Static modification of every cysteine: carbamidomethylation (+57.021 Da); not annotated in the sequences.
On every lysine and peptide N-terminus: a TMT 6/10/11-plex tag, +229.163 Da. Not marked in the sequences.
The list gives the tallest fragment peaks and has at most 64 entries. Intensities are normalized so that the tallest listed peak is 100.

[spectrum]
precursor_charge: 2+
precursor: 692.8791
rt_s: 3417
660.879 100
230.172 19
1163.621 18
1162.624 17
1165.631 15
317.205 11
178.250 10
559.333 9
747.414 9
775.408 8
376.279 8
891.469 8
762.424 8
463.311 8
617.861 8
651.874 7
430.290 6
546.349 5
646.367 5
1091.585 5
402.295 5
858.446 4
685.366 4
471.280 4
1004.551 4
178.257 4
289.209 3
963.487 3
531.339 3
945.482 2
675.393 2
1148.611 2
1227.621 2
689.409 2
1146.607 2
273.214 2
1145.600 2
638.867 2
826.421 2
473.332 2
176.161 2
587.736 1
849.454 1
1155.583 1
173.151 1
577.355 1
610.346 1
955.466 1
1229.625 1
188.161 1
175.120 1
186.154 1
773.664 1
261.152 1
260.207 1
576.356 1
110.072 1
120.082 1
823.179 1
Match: SIQ[Deamidated]SEM[Oxidation]SK
Probability correct: 99%
Formula: C52[13C]8H103N11[15N]2O21S
Error: +8.3 ppm
Intensity explained: 64%
Bond coverage: 7 of 7
From protein: CRISPR-associated protein TM1801 (Dhaf_2185, B8FSK8)
Position in protein: 88-95
Neutral mass: 1383.744 Da
Residues the ladder does not order: none
Fragment ions: 230.172 = intact tag | 289.209 = a1+ | 317.205 = b1+ | 376.279 = y1+ | 402.295 = a2+ | 430.290 = b2+ | 463.311 = y2+ | 531.339 = a3+ | 546.349 = y3-CH4SO+ | 559.333 = b3+ | 610.346 = y3+ | 646.367 = b4+ | 660.879 = parent-CH4SO++ | 675.393 = y4-CH4SO+ | 747.414 = a5+ | 762.424 = y5-CH4SO+ | 775.408 = b5+ | 826.421 = y5+ | 858.446 = b6-CH4SO+ | 891.469 = y6-CH4SO+ | 945.482 = b7-CH4SO+ | 955.466 = y6+ | 1004.551 = y7-CH4SO+

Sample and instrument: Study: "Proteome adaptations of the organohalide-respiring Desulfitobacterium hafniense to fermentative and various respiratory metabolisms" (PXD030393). The sample material stems from Desulfitobacterium hafniense DCB-2. Sample conditions: strain: DCB-2; material: cells; extract: OFF-Gel peptide fraction; fraction: 02. Protein cleavage by trypsin. Mass spectrometer Orbitrap Fusion Lumos, fragmentation HCD.